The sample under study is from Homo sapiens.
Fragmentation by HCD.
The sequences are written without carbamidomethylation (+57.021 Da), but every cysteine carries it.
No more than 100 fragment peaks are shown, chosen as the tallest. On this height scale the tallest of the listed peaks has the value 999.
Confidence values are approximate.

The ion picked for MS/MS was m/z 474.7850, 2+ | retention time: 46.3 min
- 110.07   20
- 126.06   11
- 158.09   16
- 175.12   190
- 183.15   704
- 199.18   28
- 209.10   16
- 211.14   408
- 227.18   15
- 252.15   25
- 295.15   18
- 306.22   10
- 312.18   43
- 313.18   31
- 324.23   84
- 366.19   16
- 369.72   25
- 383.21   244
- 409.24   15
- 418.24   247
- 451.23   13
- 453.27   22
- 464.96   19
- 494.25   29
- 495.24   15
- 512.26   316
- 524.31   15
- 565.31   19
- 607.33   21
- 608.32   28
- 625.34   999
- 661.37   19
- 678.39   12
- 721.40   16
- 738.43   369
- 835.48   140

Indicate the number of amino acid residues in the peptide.
8 amino acid residues.

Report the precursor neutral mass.
The calculation (m/z − 1.00728) × 2 returns 947.555 Da.

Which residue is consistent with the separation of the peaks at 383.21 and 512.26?
The two peaks differ by 129.05; this matches glutamate (E), residue mass 129.04.

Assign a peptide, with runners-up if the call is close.
IPILEAHR
Confidence: 99%

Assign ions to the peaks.
H immonium (110.07); y1-NH3 (158.09); y1 (175.12); a2 (183.15); internal IL-CO (199.18); internal AH (209.10); b2 (211.14); internal IL (227.18); y2-NH3 (295.15); b3-H2O (306.22); y2 (312.18); y5++ (313.18); b3 (324.23); y3-NH3 (366.19); y6++ (369.72); y3 (383.21); y7-H2O++ (409.24); y7++ (418.24); internal LEAH (451.23); internal PILE (453.27); y4-H2O (494.25); y4-NH3 (495.24); y4 (512.26); internal PILEA (524.31); y5-H2O (607.33); y5-NH3 (608.32); y5 (625.34); internal PILEAH (661.37); y6-NH3 (721.40); y6 (738.43); y7 (835.48)

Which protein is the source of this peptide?
Dedicator of cytokinesis protein 6 (DOCK6, Q96HP0), residues 1711 to 1718; the same sequence is also encoded elsewhere (other genes: 1).

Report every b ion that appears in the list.
b2 and b3.

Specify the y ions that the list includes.
y1, y2, y3, y4, y5, y6 and y7.

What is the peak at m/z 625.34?
The peak at m/z 625.34 belongs to y5, i.e. the last 5 residues (LEAHR), charge 1+.